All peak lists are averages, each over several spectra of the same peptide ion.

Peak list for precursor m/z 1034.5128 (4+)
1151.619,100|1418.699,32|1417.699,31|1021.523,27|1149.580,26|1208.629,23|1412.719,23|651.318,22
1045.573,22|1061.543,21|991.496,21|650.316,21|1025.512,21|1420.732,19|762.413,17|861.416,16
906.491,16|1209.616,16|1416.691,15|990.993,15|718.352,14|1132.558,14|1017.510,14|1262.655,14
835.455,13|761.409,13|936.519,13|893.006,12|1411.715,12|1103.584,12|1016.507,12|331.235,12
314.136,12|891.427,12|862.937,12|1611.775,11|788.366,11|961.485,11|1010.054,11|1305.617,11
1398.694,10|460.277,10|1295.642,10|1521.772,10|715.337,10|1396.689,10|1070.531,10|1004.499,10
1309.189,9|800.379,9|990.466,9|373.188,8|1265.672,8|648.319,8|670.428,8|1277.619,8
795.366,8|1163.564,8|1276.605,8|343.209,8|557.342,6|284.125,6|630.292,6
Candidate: DFDAIRPVYFSTSQLGQAAPSFGGTTGTLQDAFDLEALK (90%)
Modifications: none; Formula: C186H280N46O61; Bond coverage: 10 of 38; Order not shown by the fragments: D1-R6, P7-T25, G27-T28, F33-L35, A37-K39
Ion assignments:
  331.235 y3
  460.277 y4
  835.455 y7
  906.491 y8
  1021.523 y9
  1149.580 y10
  1262.655 y11
  1420.732 y13
  1521.772 y14
  718.352 b6
  1004.499 y9-NH3
  1132.558 y10-NH3
  990.466 b18-NH3++
  1025.512 b19-H2O++

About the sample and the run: The sample analysed here came from Escherichia coli. Tandem mass spectra were obtained by HCD.